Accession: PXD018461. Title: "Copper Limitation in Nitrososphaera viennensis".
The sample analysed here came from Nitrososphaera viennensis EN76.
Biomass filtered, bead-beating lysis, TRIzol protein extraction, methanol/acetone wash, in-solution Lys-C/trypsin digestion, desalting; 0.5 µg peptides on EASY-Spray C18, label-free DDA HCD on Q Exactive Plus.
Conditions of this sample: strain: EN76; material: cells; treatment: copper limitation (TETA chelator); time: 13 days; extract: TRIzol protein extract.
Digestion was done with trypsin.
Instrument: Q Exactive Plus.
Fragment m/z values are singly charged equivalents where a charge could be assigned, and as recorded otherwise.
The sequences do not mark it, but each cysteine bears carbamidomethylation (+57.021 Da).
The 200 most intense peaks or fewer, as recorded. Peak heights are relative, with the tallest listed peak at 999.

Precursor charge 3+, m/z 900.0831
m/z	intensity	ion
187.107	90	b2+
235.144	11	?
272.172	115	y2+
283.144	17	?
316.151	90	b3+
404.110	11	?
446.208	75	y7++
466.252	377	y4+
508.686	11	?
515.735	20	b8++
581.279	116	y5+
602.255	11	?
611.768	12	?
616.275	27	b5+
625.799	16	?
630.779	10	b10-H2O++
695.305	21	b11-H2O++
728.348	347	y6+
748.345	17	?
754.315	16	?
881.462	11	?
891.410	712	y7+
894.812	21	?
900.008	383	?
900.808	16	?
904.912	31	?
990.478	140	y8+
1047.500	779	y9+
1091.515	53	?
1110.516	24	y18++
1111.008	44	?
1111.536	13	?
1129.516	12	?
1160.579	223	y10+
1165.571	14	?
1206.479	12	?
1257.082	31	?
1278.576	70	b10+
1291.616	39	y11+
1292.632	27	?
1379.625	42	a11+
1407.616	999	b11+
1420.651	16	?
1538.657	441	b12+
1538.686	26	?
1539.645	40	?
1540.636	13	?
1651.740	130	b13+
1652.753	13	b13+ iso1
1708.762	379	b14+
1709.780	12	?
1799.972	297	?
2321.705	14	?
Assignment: SVEYHERETFEMLGVYFDGHPR [0.99]
Modified residues: none; Molecular formula: C121H172N32O37S; Monoisotopic mass: 2697.2282 Da; Explained intensity: 81%; Protein's organism: Nitrososphaera viennensis; Neutral mass: 2697.227 Da; Order taken from the database: S1-V2, E6-E8, T9-F10, G19-H20, P21-R22